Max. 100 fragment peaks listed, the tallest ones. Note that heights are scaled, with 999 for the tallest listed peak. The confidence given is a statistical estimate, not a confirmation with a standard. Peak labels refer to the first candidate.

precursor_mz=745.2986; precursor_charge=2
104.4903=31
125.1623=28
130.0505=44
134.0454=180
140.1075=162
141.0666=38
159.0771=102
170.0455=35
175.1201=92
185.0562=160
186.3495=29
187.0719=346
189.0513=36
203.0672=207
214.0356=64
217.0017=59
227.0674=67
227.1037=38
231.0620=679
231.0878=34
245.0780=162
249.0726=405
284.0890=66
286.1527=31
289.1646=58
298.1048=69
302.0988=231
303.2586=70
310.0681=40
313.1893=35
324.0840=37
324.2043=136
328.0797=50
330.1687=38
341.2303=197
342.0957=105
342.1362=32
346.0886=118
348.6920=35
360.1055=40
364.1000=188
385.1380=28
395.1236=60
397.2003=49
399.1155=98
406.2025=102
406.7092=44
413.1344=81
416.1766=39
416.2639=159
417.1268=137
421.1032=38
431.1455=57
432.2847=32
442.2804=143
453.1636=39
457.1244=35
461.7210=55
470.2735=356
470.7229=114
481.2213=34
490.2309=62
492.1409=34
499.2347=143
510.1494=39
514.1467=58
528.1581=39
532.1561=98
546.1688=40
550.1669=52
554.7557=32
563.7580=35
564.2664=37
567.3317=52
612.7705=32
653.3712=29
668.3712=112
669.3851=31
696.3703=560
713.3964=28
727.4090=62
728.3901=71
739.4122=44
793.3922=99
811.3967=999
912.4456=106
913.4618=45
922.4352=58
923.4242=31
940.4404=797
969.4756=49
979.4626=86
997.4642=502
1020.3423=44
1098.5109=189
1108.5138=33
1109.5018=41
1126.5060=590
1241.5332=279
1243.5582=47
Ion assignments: 134.05 y(1) | 159.08 internal-EG-CO | 187.07 internal-EG | 227.07 internal-ED-H2O | 227.10 internal-EP | 231.06 y(2)-H2O | 245.08 internal-ED | 249.07 y(2) | 284.09 internal-DEG-H2O | 286.15 internal-RE | 302.10 internal-DEG | 324.20 b(2)-NH3 | 341.23 b(2) | 342.10 internal-EDD-H2O | 346.09 y(3)-H2O | 360.11 internal-EDD | 364.10 y(3) | 397.20 b(6)-H2O++ | 406.20 b(6)++ | 417.13 internal-GEDD | 431.15 internal-EDEG | 442.28 a(3) | 461.72 b(7)-H2O++ | 470.27 b(3) | 470.72 b(7)++ | 490.23 b(8)-H2O++ | 499.23 b(8)++ | 532.16 y(5)-H2O | 550.17 y(5) | 554.76 b(9)-H2O++ | 563.76 b(9)++ | 567.33 b(4) | 668.37 a(5) | 696.37 b(5) | 793.39 b(6)-H2O | 811.40 b(6) | 912.45 a(7) | 922.44 b(7)-H2O | 940.44 b(7) | 997.46 b(8) | 1098.51 a(9) | 1126.51 b(9) | 1241.53 b(10)
Proposed sequence: (+56.03)-KREPEDEGEDDD
ID confidence: 50%
Runners-up: K(+56.03)REPEDEGEDDD (confidence 40%)
Observed mass: 1488.583 Da

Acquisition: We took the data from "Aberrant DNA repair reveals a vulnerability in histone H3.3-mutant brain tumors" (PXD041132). Organism: Homo sapiens. Conditions of this sample: strain: U2OS; material: cells (histone gel bands from total extract). The peptides come from proteins digested with trypsin. Fragmentation was carried out by HCD, with Q Exactive HF as the instrument.